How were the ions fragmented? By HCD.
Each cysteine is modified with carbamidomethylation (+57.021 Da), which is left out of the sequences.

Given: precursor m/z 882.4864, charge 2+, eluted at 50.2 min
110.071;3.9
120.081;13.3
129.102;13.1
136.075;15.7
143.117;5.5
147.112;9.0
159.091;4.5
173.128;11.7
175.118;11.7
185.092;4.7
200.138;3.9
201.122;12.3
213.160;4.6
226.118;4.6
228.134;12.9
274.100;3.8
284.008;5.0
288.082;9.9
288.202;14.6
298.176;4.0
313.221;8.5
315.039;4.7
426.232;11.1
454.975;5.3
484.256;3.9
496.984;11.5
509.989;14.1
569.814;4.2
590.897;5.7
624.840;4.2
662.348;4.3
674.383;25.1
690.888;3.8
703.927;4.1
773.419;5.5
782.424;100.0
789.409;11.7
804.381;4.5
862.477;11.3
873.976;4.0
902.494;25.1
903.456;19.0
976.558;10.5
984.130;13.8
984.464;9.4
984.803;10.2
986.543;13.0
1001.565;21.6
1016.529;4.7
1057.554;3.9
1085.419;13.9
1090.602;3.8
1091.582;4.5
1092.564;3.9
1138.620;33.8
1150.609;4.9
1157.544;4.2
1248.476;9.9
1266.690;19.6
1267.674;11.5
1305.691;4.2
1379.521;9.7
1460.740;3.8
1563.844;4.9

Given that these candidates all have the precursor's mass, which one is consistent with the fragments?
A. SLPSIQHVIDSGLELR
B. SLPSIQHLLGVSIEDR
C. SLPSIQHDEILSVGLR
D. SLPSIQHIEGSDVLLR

Candidate A: SLPSIQHVIDSGLELR. The number of matched b and y ions is 14 for A, 9 for B, 10 for C and 10 for D.

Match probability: 99%
Peaks accounted for:
110.07,immonium H
173.13,a2
175.12,y1
185.09,internal PS
201.12,b2
213.16,internal VI
288.20,y2
298.18,b3
426.23,internal PSIQ
569.81,y10++
624.84,y11-H2O++
674.38,y6
773.42,y14-H2O++
782.42,y14++
789.41,y7
862.48,b8
873.98,parent-NH3++
902.49,y8
1001.57,y9
1138.62,y10
1266.69,y11
1563.84,y14